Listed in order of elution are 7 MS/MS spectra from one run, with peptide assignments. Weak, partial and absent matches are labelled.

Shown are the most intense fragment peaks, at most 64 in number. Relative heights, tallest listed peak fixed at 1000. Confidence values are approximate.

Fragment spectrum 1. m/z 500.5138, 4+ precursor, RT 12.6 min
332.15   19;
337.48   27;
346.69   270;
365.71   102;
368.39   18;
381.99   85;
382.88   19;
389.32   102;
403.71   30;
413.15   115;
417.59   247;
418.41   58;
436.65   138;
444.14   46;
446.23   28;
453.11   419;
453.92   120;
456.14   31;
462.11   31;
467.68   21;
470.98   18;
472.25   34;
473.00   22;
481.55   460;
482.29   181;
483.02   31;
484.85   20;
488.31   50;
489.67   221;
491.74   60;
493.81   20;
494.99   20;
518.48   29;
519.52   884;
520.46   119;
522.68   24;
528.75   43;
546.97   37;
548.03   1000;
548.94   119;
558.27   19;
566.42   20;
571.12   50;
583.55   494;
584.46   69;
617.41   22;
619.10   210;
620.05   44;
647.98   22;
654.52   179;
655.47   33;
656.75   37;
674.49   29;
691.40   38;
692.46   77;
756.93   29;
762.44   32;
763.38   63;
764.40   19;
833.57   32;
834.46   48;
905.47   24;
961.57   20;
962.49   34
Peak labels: 519.52 is y9 2+, 548.03 is y10 2+, 365.71 is y10 3+, 583.55 is y11 2+, 389.32 is y11 3+, 619.10 is y12 2+, 413.15 is y12 3+, 654.52 is y13 2+, 436.65 is y13 3+, 692.46 is b7, 346.69 is b7 2+, 763.38 is b8, 834.46 is b9, 905.47 is b10, 453.11 is b10 2+, 962.49 is b11, 481.55 is b11 2+, 674.49 is b7-H2O, 764.40 is b8 isotope
Top candidate: VAHPN(+0.98)TAAAAGPVVRPC(+57.02)PGR
Estimated confidence: 90%
Modifications: deamidation on N5 and carbamidomethylation on C17
Formula: C85H139N29O25S
Cleavages seen: 5 of 19
Organism: Equus caballus
Observed mass: 1998.026 Da

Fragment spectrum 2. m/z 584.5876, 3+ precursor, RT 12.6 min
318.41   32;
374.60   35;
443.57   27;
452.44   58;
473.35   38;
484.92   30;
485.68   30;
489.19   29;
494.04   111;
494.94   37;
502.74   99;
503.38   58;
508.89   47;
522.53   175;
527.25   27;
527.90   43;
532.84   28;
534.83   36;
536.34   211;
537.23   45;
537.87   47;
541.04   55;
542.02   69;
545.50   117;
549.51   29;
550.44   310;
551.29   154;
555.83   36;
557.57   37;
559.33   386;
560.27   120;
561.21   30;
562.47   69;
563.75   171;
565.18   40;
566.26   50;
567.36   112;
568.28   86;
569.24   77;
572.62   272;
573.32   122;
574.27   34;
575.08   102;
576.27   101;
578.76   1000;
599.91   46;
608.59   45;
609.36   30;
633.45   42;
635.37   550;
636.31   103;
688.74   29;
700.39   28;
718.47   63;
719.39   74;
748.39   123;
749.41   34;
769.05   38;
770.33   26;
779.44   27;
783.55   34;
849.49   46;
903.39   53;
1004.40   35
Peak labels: 536.34 is y4, 635.37 is y5, 748.39 is y6, 849.49 is y7, 718.47 is b6, 903.39 is b8, 452.44 is b8 2+, 1004.40 is b9, 502.74 is b9 2+, 559.33 is b10 2+, 494.04 is b9-H2O 2+, 550.44 is b10-H2O 2+, 578.76 is p-H2O 3+, 537.23 is y4 isotope, 636.31 is y5 isotope, 749.41 is y6 isotope
Top candidate: FNM(+15.99)HGDANTIVC(+57.02)NS(+27.99)K
Estimated confidence: 85%
Modifications: oxidation on M3, carbamidomethylation on C12 and formylation on S14
Formula: C71H110N22O26S2
Cleavages seen: 5 of 14
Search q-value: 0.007
Observed mass: 1750.741 Da

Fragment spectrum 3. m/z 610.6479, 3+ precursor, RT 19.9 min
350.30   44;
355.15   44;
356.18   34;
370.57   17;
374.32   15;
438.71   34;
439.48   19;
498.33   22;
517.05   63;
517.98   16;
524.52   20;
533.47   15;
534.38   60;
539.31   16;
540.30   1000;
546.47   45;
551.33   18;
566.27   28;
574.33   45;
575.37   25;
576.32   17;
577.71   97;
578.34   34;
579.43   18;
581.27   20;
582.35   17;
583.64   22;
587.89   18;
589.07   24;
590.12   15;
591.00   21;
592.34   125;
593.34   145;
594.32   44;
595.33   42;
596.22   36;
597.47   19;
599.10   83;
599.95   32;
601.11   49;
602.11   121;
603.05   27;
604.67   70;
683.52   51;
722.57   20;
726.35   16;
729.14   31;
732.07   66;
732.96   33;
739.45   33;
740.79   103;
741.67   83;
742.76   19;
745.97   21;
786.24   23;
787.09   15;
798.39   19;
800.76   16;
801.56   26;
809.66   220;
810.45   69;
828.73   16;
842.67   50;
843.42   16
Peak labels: 602.11 is y5, 739.45 is y6, 683.52 is y12 2+, 740.79 is y13 2+, 809.66 is y14 2+, 540.30 is y14 3+, 577.71 is y15 3+, 350.30 is b3, 603.05 is y5 isotope
Top candidate: VLHS(+27.99)FGEGVHHLDNLK
Estimated confidence: 90%
Modifications: formylation on S4
Formula: C82H124N24O24
Cleavages seen: 6 of 15
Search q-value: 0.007
Observed mass: 1828.922 Da

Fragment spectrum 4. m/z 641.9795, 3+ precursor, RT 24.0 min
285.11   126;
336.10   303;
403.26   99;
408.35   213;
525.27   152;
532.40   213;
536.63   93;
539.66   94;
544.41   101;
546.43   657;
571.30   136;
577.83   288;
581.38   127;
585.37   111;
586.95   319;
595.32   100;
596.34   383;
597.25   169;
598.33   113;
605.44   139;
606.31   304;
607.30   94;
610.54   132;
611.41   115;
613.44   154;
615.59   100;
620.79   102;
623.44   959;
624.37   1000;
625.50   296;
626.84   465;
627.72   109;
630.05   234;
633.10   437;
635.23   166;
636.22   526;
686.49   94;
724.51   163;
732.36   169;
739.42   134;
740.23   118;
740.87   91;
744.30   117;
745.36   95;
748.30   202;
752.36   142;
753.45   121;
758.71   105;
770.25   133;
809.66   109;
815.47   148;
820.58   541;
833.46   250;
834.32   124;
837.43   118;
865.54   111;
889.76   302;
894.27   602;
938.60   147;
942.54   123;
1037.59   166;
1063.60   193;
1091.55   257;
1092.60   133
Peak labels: 624.37 is y5, 752.36 is y6, 865.54 is y7, 1091.55 is y9, 546.43 is y9 2+, 820.58 is y14 2+, 894.27 is y15 2+, 285.11 is b2, 585.37 is b5, 732.36 is b6, 833.46 is b7, 586.95 is b10 2+, 686.49 is b12 2+, 889.76 is b15 2+, 815.47 is b7-H2O, 596.34 is y15 3+ or y10 2+, 636.22 is p-H2O 3+, 625.50 is y5 isotope, 834.32 is b7 isotope, 1092.60 is y9 isotope
Top candidate: HFGKDFTPELQAS(+27.99)YQK
Estimated confidence: 80%
Observed mass: 1922.917 Da

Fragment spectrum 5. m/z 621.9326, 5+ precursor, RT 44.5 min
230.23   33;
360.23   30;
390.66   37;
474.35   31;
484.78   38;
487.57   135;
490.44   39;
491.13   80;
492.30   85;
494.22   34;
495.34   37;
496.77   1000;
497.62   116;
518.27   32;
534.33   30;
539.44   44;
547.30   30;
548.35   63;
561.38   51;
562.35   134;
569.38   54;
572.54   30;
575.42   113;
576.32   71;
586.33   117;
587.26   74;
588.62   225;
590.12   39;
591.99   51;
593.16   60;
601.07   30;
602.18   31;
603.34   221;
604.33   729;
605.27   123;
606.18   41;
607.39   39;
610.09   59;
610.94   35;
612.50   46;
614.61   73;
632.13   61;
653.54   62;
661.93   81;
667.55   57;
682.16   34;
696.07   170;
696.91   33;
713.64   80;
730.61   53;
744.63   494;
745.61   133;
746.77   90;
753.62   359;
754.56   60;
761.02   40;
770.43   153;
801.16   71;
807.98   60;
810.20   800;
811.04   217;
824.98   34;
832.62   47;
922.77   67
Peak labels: 492.30 is y4, 575.42 is y10 2+, 713.64 is y20 3+, 753.62 is b15 2+, 810.20 is b16 2+, 696.07 is b14 2+ or y13 2+, 744.63 is y14 2+ or b15-H2O 2+, 770.43 is a8 or y22 3+
Top candidate: KVGDALTLAVGHLDDLPGALS(+27.99)NLSDLHAHK
Estimated confidence: 45%
Alternative assignments: KVGDALTLAVGHLDDLPGALSNLS(+27.99)DLHAHK, probability 30%; KVGDALTLAVGHLDDLPGALSNLSDLHAHK(+27.99), probability 5%
Observed mass: 3104.627 Da

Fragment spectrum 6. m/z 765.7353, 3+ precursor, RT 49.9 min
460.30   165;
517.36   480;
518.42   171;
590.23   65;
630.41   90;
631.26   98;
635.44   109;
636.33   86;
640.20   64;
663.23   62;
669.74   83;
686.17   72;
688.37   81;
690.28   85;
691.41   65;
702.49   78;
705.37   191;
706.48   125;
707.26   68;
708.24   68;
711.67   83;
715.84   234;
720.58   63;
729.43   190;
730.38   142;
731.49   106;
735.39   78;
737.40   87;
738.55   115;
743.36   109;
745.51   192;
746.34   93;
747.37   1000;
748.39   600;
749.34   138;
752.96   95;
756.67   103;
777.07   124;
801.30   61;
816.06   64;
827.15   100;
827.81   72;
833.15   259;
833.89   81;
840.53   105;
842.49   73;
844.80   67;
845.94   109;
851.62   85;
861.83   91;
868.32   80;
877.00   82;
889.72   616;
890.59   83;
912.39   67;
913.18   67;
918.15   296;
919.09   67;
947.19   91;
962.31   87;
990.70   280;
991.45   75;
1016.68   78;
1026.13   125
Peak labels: 460.30 is y4, 517.36 is y5, 630.41 is y6, 743.36 is y7, 640.20 is y11 2+, 827.81 is y14 2+, 877.00 is y15 2+, 962.31 is y17 2+, 990.70 is y18 2+, 1026.13 is y19 2+, 1016.68 is b11, 833.15 is b16 2+, 889.72 is b17 2+, 918.15 is b18 2+, 518.42 is y5 isotope
Top candidate: GSVAGVAVYLVYDQELLGPSEK isolated at M+1
Estimated confidence: 98%
Modifications: none
Formula: C104H164N24O34
Cleavages seen: 10 of 21
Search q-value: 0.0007
Organism: Equus caballus
Observed mass: 2294.184 Da (M+1 peak)

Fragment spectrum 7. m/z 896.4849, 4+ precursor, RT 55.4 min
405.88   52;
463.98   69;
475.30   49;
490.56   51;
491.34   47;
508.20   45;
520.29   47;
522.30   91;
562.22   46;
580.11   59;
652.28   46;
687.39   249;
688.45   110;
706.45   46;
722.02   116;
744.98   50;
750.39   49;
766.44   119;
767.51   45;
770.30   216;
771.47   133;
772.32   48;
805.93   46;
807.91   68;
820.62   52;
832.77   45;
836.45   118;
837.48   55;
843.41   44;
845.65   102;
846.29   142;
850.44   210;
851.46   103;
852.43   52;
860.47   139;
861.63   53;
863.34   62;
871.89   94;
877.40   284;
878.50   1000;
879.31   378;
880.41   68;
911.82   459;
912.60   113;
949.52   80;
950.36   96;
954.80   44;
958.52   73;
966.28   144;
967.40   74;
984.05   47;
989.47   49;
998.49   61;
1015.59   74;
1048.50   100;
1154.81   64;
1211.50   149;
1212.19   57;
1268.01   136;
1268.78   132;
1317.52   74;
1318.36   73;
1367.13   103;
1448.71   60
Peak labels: 687.39 is y5, 850.44 is y6, 949.52 is y7, 475.30 is y7 2+, 1048.50 is y8, 836.45 is y14 2+, 1154.81 is b22 2+, 770.30 is b22 3+, 1211.50 is b23 2+, 1268.01 is b24 2+, 845.65 is b24 3+, 1317.52 is b25 2+, 878.50 is b25 3+, 1367.13 is b26 2+, 911.82 is b26 3+, 966.28 is b27 3+, 688.45 is y5 isotope, 851.46 is y6 isotope
Top candidate: AAVLALWDKVNEEEVGGEALGRLLVVYPWTQR isolated at M+1
Estimated confidence: 85%
Alternative assignments: AAVLALWDKVN(+0.98)EEEVGGEALGRLLVVYPWTQR, probability 5%
Modifications: none
Formula: C164H257N43O47
Cleavages seen: 7 of 31
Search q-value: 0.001
Organism: Equus caballus
Observed mass: 3581.910 Da (M+1 peak)

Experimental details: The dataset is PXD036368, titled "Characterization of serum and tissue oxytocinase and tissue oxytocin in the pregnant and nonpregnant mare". The sample was obtained from Equus caballus. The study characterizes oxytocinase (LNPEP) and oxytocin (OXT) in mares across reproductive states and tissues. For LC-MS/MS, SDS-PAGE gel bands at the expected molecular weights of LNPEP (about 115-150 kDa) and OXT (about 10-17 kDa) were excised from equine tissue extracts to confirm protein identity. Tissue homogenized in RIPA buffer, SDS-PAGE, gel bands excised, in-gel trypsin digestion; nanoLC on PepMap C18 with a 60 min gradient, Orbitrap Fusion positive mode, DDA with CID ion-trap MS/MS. The peptides result from digestion with trypsin. Instrument for these spectra: Orbitrap Fusion. Fragment tolerance: 0.5 m/z.